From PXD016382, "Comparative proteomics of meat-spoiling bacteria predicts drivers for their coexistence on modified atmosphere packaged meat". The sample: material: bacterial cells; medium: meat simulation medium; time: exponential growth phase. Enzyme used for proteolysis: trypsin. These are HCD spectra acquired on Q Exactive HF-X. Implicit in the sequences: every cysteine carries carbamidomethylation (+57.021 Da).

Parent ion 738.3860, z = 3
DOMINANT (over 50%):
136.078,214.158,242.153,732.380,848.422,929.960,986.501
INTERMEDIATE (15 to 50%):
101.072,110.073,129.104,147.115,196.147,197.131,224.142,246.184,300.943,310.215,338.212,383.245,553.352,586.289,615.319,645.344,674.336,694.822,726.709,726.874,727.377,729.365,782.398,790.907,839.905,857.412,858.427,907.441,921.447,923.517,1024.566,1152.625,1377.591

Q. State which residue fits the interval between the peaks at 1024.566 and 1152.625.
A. Between the peaks lies a gap of 128.059, matching glutamine (Q), for which the residue mass is 128.059.

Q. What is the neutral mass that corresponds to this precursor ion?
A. The neutral mass is 2212.136 Da, from (m/z − 1.00728) × 3.

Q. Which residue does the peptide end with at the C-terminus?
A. Lysine, written K.

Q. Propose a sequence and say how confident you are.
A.
1) QLIYDQYHQTNQQAVHVK [99%]

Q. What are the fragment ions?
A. parent-H2O^3+ at 732.380, y15^2+ at 929.960, a2 at 214.158, y16^2+ at 986.501, imm Y at 136.078, y14^2+ at 848.422, b2 at 242.153, y3 at 383.245, imm H at 110.073, b2-H2O at 224.142, y9 at 1024.566, y1-H2O at 129.104, y15-NH3^2+ at 921.447, b3-NH3 at 338.212, y11^2+ at 645.344, y13^2+ at 790.907, b14-H2O^2+ at 857.412, y12^2+ M+1 at 727.377, y14-NH3^2+ at 839.905, b5-H2O at 615.319, a1 at 101.072, y13-NH3^2+ at 782.398, b9-H2O^2+ at 586.289, y12^2+ at 726.874, y2 at 246.184, y1 at 147.115, y10 at 1152.625, b15-NH3^2+ at 907.441, y5 at 553.352, y8 at 923.517

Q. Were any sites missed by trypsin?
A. The peptide contains none.

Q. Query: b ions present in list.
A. b2.

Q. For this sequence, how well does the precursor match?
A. Against the calculated m/z of 738.3748, the error is +15.2 ppm.

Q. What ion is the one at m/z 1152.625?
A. The ion at m/z 1152.625 is y10, corresponding to the last 10 residues (QTNQQAVHVK), charge 1+.